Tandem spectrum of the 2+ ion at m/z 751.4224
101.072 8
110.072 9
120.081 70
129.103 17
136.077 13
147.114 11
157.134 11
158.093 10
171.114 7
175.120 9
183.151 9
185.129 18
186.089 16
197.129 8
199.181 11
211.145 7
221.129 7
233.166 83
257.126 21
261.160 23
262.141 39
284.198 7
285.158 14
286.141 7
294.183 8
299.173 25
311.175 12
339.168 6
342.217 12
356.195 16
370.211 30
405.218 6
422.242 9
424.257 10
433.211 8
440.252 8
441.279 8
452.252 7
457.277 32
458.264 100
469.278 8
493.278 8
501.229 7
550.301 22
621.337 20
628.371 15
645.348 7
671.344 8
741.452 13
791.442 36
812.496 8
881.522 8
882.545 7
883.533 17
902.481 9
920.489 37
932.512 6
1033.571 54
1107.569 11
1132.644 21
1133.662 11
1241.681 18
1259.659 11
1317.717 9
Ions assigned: 147.114 y1, 294.183 y2, 422.242 y3, 493.278 y4, 550.301 y5, 621.337 y6, 791.442 y8, 920.489 y9, 1033.571 y10, 1132.644 y11, 1317.717 y13, 185.129 b2, 299.173 b3, 370.211 b4, 469.278 b5, 881.522 b9, 129.103 y1-H2O, 405.218 y3-NH3, 902.481 y9-H2O, 452.252 b5-NH3, 157.134 a2, 342.217 a4, 257.126 internal ANA, 284.198 internal AVI, 285.158 internal NAV, 356.195 internal ANAV, 101.072 Imm-Q, 120.081 Imm-F
Candidates, best first:
1) IANAVIEGLAGAQFK	99%
Modified residues: none
Elemental formula: C68H112N18O20
Calculated mass: 1500.8300 Da
Precursor mass error: +0.1 ppm
Matched intensity: 47%
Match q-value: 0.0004
From protein: Acetyl-CoA hydrolase (ACH1, P32316)
Location: 281-295
Taxon: Saccharomyces cerevisiae

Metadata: Sample species: Saccharomyces cerevisiae. Proteins were proteolysed with trypsin. Precursor fragmentation: HCD.